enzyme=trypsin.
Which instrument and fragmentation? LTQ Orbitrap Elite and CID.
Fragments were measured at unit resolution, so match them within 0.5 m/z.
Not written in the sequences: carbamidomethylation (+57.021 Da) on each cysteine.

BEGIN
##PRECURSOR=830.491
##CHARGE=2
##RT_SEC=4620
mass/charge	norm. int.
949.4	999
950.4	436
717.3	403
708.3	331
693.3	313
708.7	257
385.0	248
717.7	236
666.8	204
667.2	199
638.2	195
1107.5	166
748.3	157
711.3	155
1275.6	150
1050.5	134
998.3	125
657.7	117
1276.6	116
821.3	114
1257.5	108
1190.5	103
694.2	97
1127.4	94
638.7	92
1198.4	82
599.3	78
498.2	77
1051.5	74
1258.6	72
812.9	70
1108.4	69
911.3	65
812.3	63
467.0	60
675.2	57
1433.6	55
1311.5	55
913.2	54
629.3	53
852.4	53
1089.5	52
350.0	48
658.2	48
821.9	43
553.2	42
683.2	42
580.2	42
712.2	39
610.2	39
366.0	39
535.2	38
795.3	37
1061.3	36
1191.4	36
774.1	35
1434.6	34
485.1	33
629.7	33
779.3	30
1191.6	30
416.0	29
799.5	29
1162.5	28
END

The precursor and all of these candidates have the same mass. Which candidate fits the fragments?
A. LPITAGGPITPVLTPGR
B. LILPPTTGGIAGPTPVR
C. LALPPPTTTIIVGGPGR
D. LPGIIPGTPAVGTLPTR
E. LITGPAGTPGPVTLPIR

E, namely LITGPAGTPGPVTLPIR. Counting the matched b and y ions gives 5 for A, 3 for B, 2 for C, 3 for D and 19 for E.

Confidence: very strong
Annotated peaks: 385.0 (y3 or b4) | 498.2 (y4) | 535.2 (b6-18) | 553.2 (b6) | 599.3 (y5) | 610.2 (b7) | 638.2 (y13^2+) | 666.8 (y14^2+) | 693.3 (b8-18) | 694.2 (b8-18 isotope) | 708.3 (y15-18^2+) | 711.3 (b8) | 712.2 (b8 isotope) | 717.3 (y15^2+) | 795.3 (y7) | 821.3 (p-18^2+) | 852.4 (y8) | 949.4 (y9) | 950.4 (y9 isotope) | 1050.5 (y10) | 1051.5 (y10 isotope) | 1089.5 (y11-18) | 1107.5 (y11) | 1108.4 (y11 isotope) | 1162.5 (b13) | 1275.6 (y13 or b14)